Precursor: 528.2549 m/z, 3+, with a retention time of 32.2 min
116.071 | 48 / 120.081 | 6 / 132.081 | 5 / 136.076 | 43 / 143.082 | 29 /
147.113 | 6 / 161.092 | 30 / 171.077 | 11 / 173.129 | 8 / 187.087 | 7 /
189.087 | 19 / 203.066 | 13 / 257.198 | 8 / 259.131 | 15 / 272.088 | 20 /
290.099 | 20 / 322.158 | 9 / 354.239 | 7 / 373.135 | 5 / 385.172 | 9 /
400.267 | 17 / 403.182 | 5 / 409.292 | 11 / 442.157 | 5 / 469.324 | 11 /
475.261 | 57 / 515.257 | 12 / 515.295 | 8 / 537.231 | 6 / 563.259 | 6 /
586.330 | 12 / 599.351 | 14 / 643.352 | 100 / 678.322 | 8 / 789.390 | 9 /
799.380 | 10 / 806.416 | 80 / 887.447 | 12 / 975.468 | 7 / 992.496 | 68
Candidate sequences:
* STSDSIWYGADRPK (confident, 99%)
Modifications: none; Calculated mass: 1581.7423 Da; Bonds covered: 8 of 13; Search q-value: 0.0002
Peak labels: {"y1": 147.11, "y3": 400.27, "y4": 515.30, "y5": 586.33, "y6": 643.35, "y7": 806.42, "y8": 992.50, "b2": 189.09, "y7-NH3": 789.39, "y8-NH3": 975.47, "b2-H2O": 171.08, "b4-H2O": 373.14, "a2": 161.09, "int SD": 203.07, "int SDS-H2O": 272.09, "int SDS": 290.10, "int SDSI": 403.18, "imm(Y)": 136.08}

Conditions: Sample details: organism: Physcomitrella patens. The digestion used trypsin. Data were collected on Q Exactive.